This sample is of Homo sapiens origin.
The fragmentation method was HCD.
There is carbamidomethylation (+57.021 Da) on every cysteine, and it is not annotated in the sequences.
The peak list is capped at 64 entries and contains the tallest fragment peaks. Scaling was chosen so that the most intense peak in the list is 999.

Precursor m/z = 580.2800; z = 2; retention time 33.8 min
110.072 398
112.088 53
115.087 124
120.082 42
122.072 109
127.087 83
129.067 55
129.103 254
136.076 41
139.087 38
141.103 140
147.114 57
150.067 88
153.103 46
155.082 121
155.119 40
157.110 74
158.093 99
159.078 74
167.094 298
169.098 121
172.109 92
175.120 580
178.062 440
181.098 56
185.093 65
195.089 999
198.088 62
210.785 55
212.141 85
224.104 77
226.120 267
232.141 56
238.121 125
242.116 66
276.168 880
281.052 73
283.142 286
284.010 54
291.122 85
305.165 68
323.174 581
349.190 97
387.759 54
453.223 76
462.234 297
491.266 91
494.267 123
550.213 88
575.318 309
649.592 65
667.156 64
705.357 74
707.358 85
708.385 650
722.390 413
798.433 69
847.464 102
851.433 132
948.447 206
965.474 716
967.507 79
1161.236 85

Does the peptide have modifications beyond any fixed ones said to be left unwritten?
None.

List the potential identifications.
GHNEFIGETR [very strong, 99%]

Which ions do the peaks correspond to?
110.072: imm H; 112.088: imm R-NH3; 120.082: imm F; 157.110: y1-H2O; 158.093: y1-NH3; 167.094: a2; 175.120: y1; 195.089: b2; 276.168: y2; 291.122: b3-H2O; 462.234: y4; 575.318: y5; 705.357: y6-NH3; 722.390: y6; 851.433: y7; 948.447: y8-NH3; 965.474: y8

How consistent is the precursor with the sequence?
Using the theoretical m/z of 580.2782, one obtains an error of +3.2 ppm.

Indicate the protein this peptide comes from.
Rabphilin-3A (RPH3A, Q9Y2J0), residues 489 to 498.

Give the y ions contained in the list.
y1, y2, y4, y5, y6, y7 and y8.